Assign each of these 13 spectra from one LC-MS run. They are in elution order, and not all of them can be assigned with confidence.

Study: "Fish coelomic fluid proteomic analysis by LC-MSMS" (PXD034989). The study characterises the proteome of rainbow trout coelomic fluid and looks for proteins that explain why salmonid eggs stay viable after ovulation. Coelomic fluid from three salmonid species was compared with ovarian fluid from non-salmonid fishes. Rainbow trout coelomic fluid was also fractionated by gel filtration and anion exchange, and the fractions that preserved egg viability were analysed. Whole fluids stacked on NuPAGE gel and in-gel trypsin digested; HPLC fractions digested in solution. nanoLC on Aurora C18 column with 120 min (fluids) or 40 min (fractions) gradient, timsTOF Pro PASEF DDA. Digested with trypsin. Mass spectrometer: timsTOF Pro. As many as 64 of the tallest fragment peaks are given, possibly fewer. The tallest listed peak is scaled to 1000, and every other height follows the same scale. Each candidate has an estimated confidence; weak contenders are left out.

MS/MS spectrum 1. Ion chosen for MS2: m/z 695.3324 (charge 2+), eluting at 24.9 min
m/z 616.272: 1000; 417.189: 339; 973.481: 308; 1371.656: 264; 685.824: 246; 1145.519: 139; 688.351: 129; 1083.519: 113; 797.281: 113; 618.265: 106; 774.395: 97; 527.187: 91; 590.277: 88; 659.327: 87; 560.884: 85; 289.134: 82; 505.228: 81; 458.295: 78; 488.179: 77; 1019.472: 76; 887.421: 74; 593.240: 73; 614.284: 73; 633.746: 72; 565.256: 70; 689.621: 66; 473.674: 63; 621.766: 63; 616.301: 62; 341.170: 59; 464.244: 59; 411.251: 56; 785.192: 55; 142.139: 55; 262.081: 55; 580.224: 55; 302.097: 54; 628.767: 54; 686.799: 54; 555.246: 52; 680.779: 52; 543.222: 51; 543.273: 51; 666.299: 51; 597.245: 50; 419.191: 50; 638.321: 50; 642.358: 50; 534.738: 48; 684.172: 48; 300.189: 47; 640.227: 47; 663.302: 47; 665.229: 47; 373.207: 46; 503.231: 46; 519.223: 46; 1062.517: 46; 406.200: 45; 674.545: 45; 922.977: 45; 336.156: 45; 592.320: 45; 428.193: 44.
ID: C[Carbamidomethyl]KQPFLPPDC[Carbamidomethyl]K 0.95
Precursor error: -5.6 ppm; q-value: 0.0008
Marked peaks: 616.272 is y5, 417.189 is b3, 973.481 is y8, 1083.519 is b9, 774.395 is b6, 289.134 is b2, 519.223 is y4

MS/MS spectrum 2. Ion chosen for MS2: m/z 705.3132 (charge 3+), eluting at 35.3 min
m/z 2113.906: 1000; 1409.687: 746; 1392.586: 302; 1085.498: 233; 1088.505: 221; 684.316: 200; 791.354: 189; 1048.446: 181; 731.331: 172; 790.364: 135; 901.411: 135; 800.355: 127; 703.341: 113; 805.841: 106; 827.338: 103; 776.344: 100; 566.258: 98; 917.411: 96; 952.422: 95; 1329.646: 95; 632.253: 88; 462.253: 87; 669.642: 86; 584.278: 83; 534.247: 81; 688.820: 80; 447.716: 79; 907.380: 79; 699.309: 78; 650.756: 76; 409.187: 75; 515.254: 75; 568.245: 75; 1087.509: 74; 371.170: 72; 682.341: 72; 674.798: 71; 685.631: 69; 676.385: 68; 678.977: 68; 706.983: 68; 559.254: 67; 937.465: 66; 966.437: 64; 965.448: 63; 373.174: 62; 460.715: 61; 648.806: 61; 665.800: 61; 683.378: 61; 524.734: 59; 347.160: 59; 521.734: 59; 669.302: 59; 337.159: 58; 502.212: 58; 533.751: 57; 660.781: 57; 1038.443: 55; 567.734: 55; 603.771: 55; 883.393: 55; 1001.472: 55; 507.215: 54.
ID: RAETGSESFTM[Oxidation]GMNHLSDK 0.50 or RAETGSESFTMGM[Oxidation]NHLSDK 0.40
Protein match: Cystein proteinase inhibitor protein salarin (salarin, Q70SU8)
Marked peaks (first sequence): 1048.446 is y9, 731.331 is b7, 901.411 is y8, 800.355 is y14^2, 703.341 is a7, 566.258 is y10-H2O^2, 462.253 is y4, 584.278 is b6-H2O, 699.309 is prec-H2O^3, 515.254 is b5, 965.448 is b9, 524.734 is y9^2, 533.751 is b10^2, 883.393 is b16^2

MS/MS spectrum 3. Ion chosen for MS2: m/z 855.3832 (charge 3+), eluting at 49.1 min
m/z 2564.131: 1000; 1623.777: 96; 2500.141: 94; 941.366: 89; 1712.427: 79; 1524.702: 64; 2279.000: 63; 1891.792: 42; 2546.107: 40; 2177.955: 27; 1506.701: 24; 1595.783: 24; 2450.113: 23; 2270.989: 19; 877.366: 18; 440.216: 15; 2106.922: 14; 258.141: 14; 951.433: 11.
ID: DGITASKPEGTGWSHVPMC[Carbamidomethyl]MQM[Oxidation]K 0.35 or DGITASKPEGTGWSHVPM[Oxidation]C[Carbamidomethyl]MQMK 0.30 or DGITASKPEGTGWSHVPMC[Carbamidomethyl]M[Oxidation]QMK 0.25
Protein match: Fish-egg lectin isoform X1 (fel, A0ABM3F1X3)
Marked peaks (first sequence): 2564.131 is prec, 1623.777 is b16, 941.366 is y7, 1524.702 is b15, 2279.000 is y20, 1891.792 is y16, 2177.955 is y19, 1506.701 is b15-H2O, 1595.783 is a16, 2270.989 is b21, 877.366 is y7-CH4SO, 440.216 is b5-H2O, 2106.922 is y18, 258.141 is a3

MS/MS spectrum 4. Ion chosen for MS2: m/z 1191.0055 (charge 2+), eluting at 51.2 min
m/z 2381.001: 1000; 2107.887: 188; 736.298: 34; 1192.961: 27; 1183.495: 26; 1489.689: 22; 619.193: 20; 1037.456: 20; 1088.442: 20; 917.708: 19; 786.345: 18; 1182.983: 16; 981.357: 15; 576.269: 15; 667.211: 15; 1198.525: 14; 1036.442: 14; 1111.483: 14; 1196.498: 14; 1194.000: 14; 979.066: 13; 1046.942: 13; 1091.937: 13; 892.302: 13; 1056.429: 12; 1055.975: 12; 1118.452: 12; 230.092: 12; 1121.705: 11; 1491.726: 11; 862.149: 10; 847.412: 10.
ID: C[Carbamidomethyl]LPC[Carbamidomethyl]SC[Carbamidomethyl]NPVGSLATQC[Carbamidomethyl]DNTAR 0.90
Precursor error: -2.7 ppm; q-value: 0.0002; Protein match: Laminin subunit gamma-1 (LOC106569067, A0A1S3LWZ1)
Marked peaks: 2381.001 is prec, 2107.887 is y19, 736.298 is y6, 1489.689 is y14, 576.269 is y5, 1036.442 is y9, 892.302 is b7

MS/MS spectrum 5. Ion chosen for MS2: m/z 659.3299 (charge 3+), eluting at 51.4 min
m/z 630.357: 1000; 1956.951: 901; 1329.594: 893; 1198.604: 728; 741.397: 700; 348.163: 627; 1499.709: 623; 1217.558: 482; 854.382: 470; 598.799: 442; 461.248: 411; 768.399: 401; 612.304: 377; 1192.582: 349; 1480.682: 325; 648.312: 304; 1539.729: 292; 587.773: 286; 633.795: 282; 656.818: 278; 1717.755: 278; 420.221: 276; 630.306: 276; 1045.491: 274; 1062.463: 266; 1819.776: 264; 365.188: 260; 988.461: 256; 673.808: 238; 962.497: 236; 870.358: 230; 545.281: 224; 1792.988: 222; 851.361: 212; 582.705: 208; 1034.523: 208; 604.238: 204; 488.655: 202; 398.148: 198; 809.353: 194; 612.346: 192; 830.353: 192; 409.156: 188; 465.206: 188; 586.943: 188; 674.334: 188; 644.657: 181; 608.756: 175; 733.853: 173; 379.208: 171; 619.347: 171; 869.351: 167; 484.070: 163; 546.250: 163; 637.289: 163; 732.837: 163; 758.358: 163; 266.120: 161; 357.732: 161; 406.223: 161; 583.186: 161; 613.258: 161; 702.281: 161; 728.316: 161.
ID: QVHLWDTNSHQPLWSK 0.90
Precursor error: -1.1 ppm; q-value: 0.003
Marked peaks: 630.357 is y5, 1329.594 is b11-NH3, 741.397 is y6-NH3, 348.163 is b3-NH3, 461.248 is b4-NH3, 1480.682 is y12-H2O, 1539.729 is b13-NH3, 656.818 is y11^2, 420.221 is y3, 365.188 is b3, 673.808 is b11^2, 612.346 is y5-H2O

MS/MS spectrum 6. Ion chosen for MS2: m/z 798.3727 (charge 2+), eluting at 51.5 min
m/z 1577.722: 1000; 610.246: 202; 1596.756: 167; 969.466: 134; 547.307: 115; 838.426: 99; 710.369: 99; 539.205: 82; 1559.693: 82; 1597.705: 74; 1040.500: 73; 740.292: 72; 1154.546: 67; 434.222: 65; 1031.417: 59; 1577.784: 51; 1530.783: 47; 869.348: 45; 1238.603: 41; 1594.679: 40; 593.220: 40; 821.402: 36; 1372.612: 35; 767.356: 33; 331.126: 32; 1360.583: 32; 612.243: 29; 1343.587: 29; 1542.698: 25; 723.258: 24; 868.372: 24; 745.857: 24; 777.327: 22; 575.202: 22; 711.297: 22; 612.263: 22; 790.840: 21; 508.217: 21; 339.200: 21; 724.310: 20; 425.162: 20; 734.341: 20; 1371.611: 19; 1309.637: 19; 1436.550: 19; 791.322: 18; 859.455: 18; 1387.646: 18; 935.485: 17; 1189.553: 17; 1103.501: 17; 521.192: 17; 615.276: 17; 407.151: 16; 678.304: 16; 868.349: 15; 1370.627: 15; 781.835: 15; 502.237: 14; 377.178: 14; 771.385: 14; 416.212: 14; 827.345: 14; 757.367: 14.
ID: QPSENAMQYLTDAK 0.99
Precursor error: +0.7 ppm; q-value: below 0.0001
Marked peaks: 610.246 is b6-NH3, 969.466 is y8, 547.307 is y5, 838.426 is y7, 710.369 is y6, 539.205 is b5-NH3, 1040.500 is y9, 1154.546 is y10, 434.222 is y4, 1031.417 is b9-H2O, 869.348 is b8-NH3, 821.402 is y7-NH3, 331.126 is int. SEN, 1360.583 is b12-H2O, 425.162 is b4-NH3, 734.341 is y13^2, 1370.627 is y12, 416.212 is y4-H2O

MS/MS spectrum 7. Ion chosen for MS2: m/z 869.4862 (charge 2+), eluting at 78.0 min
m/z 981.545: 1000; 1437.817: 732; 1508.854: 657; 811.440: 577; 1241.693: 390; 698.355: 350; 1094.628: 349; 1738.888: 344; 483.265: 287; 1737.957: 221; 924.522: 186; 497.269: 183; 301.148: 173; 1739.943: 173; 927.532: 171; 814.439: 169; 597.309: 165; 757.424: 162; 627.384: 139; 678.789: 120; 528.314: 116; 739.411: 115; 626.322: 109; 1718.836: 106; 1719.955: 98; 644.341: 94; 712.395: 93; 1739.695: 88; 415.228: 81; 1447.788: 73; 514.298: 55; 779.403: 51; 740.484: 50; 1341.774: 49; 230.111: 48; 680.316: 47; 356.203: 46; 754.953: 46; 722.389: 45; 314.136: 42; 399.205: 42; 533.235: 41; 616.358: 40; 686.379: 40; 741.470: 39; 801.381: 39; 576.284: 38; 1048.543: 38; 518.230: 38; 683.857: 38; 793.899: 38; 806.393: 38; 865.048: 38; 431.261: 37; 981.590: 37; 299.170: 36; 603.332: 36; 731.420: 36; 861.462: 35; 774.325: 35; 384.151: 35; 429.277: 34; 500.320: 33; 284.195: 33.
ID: TQAPVFLGIITNPNPR 0.99
Precursor error: +0.3 ppm; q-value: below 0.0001
Marked peaks: 981.545 is y9, 1437.817 is y13, 1508.854 is y14, 811.440 is y7, 1241.693 is y11, 698.355 is y6, 1094.628 is y10, 483.265 is y4, 1737.957 is prec, 924.522 is y8, 497.269 is b5, 301.148 is b3, 927.532 is b9, 814.439 is b8, 597.309 is y5, 757.424 is b7, 627.384 is int. PVFLGI, 739.411 is b7-H2O, 626.322 is b6-H2O, 644.341 is b6, 514.298 is int. PVFLG, 230.111 is b2, 431.261 is int. FLGI, 284.195 is int. LGI

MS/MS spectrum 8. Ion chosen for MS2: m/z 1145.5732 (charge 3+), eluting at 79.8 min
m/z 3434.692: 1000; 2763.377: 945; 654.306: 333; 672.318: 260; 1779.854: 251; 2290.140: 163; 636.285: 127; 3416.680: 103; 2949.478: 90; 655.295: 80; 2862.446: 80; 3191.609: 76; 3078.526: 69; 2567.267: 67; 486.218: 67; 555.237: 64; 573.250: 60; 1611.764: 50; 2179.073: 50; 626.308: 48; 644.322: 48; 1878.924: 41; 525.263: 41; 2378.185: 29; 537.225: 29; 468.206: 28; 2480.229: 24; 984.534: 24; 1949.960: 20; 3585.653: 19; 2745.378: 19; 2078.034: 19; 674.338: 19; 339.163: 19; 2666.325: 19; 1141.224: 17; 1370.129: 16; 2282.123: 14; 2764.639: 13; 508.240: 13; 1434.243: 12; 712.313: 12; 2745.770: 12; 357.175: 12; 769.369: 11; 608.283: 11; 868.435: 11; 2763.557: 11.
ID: ENLESVPVSTTVTQAVPAPTNLNFGGVGPDHMR 0.99
Precursor error: +1.2 ppm; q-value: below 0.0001; Protein match: Fibronectin (LOC106593628, A0ABM3D590)
Marked peaks: 3434.692 is prec, 2763.377 is y27, 654.306 is b6-H2O, 672.318 is b6, 1779.854 is y17, 2949.478 is y29, 655.295 is y5, 2862.446 is y28, 3191.609 is y31, 3078.526 is y30, 486.218 is b4, 555.237 is b5-H2O, 573.250 is b5, 1611.764 is y15, 2179.073 is y21, 644.322 is a6, 1878.924 is y18, 468.206 is b4-H2O, 2480.229 is y24, 1949.960 is y19, 2745.378 is y27-H2O, 2078.034 is y20, 339.163 is b3-H2O, 2666.325 is y26, 712.313 is y6, 357.175 is b3, 769.369 is b7, 868.435 is b8

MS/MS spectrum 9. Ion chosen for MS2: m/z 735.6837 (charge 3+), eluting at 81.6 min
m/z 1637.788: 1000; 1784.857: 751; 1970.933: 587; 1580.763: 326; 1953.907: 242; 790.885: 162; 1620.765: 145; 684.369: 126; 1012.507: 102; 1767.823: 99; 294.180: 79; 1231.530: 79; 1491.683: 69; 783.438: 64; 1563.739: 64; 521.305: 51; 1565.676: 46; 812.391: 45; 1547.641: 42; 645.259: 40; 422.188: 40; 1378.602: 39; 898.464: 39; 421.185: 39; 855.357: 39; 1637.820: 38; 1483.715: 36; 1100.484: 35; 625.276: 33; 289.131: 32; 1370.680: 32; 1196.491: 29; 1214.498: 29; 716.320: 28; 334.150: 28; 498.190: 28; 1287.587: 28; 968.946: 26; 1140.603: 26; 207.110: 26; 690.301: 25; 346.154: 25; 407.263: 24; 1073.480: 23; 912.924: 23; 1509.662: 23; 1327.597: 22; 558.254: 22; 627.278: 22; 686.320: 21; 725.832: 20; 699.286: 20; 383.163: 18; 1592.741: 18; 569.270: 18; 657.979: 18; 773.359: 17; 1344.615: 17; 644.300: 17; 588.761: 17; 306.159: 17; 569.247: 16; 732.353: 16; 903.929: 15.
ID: SFWFGPNNDKNDVYNIFK 0.99
Precursor error: -1.6 ppm; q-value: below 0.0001
Marked peaks: 1637.788 is y14, 1784.857 is y15, 1970.933 is y16, 1580.763 is y13, 1953.907 is y16-NH3, 790.885 is y13^2, 1620.765 is y14-NH3, 684.369 is y5, 1012.507 is y8, 1767.823 is y15-NH3, 294.180 is y2, 783.438 is y6, 1563.739 is y13-NH3, 521.305 is y4, 898.464 is y7, 421.185 is b3, 1483.715 is y12, 625.276 is b5, 1140.603 is y9, 207.110 is a2, 407.263 is y3, 569.270 is int. PNNDK, 588.761 is b10-NH3^2

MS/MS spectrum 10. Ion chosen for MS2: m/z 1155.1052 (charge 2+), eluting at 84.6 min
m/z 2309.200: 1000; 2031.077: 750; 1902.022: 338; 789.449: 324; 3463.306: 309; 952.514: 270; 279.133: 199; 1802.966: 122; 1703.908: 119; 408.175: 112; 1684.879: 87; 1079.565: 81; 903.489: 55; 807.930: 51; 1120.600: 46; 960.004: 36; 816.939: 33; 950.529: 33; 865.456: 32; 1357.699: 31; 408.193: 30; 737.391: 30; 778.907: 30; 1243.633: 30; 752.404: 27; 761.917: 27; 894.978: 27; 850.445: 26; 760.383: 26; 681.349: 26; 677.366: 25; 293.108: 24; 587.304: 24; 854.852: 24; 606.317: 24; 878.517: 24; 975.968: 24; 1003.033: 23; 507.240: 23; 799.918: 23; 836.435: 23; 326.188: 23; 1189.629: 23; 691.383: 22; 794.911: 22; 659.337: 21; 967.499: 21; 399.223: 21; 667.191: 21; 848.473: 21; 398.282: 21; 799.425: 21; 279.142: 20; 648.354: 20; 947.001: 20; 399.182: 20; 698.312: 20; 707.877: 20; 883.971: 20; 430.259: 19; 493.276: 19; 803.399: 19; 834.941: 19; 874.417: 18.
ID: SKLEFAIYPAPQVSTAVVEPY 0.90
Precursor error: -1.4 ppm; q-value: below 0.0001
Marked peaks: 2309.200 is prec, 2031.077 is b19, 1902.022 is b18, 789.449 is b7, 952.514 is b8, 279.133 is y2, 1802.966 is b17, 1703.908 is b16, 408.175 is y3, 807.930 is b15-H2O^2, 1120.600 is b10, 816.939 is b15^2, 1357.699 is y13, 1243.633 is y12-NH3, 760.383 is y7-H2O, 606.317 is y5, 507.240 is y4, 659.337 is b6-NH3, 399.223 is int. AVVE, 493.276 is int. PAPQV

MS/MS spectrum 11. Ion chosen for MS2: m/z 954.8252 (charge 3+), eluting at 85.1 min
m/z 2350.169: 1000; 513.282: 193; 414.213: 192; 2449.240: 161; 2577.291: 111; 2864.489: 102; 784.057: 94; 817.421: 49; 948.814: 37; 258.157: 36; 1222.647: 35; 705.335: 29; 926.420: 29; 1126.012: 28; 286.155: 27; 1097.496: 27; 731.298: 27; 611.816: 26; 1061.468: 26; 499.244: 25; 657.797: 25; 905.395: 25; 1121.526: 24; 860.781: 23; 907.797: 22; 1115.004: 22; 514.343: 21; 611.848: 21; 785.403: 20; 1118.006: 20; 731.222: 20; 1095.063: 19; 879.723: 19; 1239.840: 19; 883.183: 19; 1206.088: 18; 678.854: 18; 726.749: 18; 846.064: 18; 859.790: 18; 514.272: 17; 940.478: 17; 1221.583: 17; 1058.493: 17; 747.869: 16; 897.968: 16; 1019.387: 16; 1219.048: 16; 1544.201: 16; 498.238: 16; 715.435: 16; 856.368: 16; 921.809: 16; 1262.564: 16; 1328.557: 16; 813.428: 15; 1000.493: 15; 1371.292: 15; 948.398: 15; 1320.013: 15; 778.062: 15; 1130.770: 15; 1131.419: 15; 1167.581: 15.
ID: VWQVPEGGLTETLTEPEAILQGHTEK 0.60 or something unlisted 0.40
Marked peaks: 2350.169 is y22, 513.282 is b4, 414.213 is b3, 2449.240 is y23, 2577.291 is y24, 948.814 is prec-H2O^3, 258.157 is a2, 1222.647 is y11, 286.155 is b2, 611.816 is y11^2, 940.478 is y17-NH3^2

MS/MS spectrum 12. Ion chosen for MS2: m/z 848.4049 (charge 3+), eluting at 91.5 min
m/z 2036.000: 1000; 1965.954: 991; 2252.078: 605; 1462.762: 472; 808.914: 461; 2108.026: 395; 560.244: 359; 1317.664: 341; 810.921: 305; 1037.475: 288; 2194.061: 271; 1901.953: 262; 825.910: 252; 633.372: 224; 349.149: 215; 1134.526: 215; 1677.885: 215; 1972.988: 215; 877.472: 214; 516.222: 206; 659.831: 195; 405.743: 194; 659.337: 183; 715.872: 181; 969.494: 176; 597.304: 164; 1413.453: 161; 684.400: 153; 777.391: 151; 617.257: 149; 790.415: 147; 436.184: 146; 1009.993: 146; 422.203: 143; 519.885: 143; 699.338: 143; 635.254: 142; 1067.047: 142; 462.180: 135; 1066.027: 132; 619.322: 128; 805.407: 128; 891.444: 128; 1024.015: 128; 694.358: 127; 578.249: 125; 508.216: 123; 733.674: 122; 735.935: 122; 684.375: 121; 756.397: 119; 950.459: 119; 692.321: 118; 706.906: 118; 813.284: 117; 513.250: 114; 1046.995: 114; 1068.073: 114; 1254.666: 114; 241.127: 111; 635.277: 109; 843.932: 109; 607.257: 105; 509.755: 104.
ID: SGFGSAAGEYWLGLETM[Oxidation]HLLTMR 0.90
Precursor error: -2.2 ppm; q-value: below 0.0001
Marked peaks: 1965.954 is y16, 2252.078 is y20, 808.914 is y13^2, 2108.026 is y18, 560.244 is b7-H2O, 1317.664 is y11, 1901.953 is y16-CH4SO, 633.372 is y5, 349.149 is b4, 1972.988 is y17-CH4SO, 659.337 is y11^2, 715.872 is y12^2, 617.257 is b8-H2O, 436.184 is b5, 1009.993 is y17-H2O^2, 578.249 is b7, 635.277 is b8, 509.755 is y8^2

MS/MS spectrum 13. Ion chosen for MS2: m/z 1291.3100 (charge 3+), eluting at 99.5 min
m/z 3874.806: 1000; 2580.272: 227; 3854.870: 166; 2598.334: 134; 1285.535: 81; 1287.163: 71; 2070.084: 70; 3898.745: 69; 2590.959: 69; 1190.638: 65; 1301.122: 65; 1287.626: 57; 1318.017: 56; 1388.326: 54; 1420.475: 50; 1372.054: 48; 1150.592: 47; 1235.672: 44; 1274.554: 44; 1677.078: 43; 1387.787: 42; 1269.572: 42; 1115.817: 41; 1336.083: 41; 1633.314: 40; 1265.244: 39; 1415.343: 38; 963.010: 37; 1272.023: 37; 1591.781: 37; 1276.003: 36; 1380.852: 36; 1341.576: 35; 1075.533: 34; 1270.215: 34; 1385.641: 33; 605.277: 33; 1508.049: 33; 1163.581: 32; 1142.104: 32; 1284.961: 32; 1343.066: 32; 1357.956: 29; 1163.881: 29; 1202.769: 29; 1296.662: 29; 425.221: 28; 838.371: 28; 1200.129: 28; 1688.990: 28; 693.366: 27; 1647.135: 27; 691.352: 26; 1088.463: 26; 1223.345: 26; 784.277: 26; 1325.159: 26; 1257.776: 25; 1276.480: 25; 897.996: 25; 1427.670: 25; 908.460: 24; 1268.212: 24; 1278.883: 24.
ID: ANQVPQAQAISVETTAYALLQTVAEGDM[Oxidation]TYATC[Carbamidomethyl]IAR 0.60 or something unlisted 0.40
Marked peaks: 2598.334 is b25, 2070.084 is b20, 1274.554 is y11, 1591.781 is b16-H2O, 691.352 is y6, 908.460 is b9